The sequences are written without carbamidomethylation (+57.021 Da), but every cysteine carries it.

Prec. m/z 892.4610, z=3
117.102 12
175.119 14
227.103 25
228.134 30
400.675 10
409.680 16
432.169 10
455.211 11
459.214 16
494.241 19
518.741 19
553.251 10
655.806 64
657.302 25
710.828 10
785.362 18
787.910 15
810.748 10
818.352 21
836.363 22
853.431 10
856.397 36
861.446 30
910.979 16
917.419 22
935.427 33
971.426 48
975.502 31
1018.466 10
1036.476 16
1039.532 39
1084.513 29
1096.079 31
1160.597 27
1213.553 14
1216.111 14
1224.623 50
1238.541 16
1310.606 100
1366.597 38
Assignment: VQQELQEVFGSSERPVTTEDLKR, probability 90%
Modified residues: none
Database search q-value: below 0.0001
Precursor neutral mass: 2674.361 Da
Peak annotations:
- 175.119: y1
- 787.910: y14^2+
- 861.446: y15^2+
- 910.979: y16^2+
- 975.502: y17^2+
- 1039.532: y18^2+
- 1096.079: y19^2+
- 1160.597: y20^2+
- 1224.623: y21^2+
- 228.134: b2
- 1216.111: y21-NH3^2+
Another precursor seems to contribute: HYTMTTTVTSDQPELDAQYSMTR/3 at m/z 892.74, with y4 494.241, y5 657.302, y6 785.362, b7 836.363, y7 856.397, b8 935.427, y8 971.426, b9 1036.476, y9 1084.513, y10 1213.553, b11 1238.541, y11 1310.606, b12 1366.597

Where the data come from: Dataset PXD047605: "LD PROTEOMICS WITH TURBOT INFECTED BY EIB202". Material from Scophthalmus maximus was analysed. Conditions of this sample: material: liver lipid droplets; time: 48 hours post-injection; treatment: PBS injection (control). Enzyme: trypsin. The spectra come from Q Exactive HF, and fragmentation was by HCD.